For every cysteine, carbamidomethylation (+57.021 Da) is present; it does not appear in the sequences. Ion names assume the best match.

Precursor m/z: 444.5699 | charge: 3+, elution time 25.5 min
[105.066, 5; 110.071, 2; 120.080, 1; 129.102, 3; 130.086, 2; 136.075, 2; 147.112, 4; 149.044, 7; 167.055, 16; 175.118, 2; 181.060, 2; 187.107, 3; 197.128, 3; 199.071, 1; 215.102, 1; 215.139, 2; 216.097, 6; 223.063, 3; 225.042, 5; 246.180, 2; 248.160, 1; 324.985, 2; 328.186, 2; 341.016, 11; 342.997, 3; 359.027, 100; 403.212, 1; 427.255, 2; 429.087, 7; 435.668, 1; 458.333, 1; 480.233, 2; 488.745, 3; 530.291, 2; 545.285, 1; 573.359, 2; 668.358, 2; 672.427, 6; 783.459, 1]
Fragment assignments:
ion	m/z
imm. H	110.071
y_1-H2O	129.102
y_1-NH3	130.086
imm. Y	136.075
y_1	147.112
a_2	215.139
y_2	248.160
y_7²⁺	403.212
y_9-NH3²⁺	480.233
y_9²⁺	488.745
y_10²⁺	545.285
y_6	668.358
Assignment: ELIGNHGSYLTK (90%)
Modifications: none; Chemical formula: C59H94N16O19; Precursor error: -0.2 ppm; Bond coverage: 6 of 11; Organism: Mycobacterium tuberculosis; Observed mass: 1330.688 Da

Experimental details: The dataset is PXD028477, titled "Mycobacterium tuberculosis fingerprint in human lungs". The study covers Homo sapiens and Mycobacterium tuberculosis H37Rv. Recorded for this sample: material: exhaled breath condensate; extract: total protein, trypsin digest. Protease: trypsin. The instrument in this experiment was Q Exactive HF-X.